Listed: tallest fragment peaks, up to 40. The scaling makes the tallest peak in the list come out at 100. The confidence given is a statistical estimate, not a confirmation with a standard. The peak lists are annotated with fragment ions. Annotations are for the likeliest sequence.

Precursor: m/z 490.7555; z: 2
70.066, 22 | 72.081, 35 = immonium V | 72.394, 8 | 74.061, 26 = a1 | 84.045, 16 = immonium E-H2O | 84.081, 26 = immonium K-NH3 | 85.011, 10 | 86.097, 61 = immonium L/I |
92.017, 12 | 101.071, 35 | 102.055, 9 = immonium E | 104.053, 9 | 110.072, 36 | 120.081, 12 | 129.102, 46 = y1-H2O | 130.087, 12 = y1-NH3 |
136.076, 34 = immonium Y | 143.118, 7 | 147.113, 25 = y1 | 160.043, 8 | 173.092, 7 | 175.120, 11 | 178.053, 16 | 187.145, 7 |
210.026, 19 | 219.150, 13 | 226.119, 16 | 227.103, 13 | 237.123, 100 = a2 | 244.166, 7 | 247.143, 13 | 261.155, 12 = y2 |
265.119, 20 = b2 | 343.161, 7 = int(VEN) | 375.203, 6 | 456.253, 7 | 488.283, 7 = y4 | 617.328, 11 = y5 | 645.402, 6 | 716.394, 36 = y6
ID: TYVENLNK
Estimated confidence: confident
Molecular formula: C43H69N11O15
Mass error: -1.0 ppm
Explained intensity: 62%
Bond coverage: 5 of 7
Precursor neutral mass: 979.496 Da
Residues the ladder does not order: T1-Y2, N5-L6

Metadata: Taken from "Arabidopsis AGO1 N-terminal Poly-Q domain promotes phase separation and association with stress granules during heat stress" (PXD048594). The sample was taken from Arabidopsis thaliana. Experimental condition: material: seedlings, GFP immunoprecipitate. Peptides were produced with trypsin as the protease. Instrument used: Q Exactive Plus.